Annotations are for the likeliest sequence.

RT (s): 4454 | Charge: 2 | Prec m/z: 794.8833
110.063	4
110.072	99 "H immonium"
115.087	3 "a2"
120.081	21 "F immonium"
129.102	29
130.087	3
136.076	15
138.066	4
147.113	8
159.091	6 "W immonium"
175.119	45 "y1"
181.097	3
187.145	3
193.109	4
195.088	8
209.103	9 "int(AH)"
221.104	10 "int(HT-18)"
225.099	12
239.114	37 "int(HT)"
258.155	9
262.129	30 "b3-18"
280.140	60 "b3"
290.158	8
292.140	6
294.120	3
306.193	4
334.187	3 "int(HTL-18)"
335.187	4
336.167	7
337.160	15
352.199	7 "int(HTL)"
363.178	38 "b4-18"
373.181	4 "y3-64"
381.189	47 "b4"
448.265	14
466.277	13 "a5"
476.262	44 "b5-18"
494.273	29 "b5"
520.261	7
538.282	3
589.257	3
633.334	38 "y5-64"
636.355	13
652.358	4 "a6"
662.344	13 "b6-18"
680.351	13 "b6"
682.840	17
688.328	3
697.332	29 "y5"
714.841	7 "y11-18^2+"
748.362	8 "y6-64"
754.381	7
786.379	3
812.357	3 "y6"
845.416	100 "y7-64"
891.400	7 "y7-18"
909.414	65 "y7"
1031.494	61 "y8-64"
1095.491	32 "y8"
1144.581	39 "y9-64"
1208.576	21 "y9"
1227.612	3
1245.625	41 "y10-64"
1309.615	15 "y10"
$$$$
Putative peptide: AAHTLWPDLFM[Oxidation]DR
Conf.: 99%
Formula: C72H105N19O20S | Stretches of unproven order: A1-H3, L9-D12

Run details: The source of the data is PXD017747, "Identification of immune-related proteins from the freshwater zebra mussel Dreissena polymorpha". The sample is from Dreissena polymorpha. Protease used: trypsin. Spectrometer: Q Exactive HF.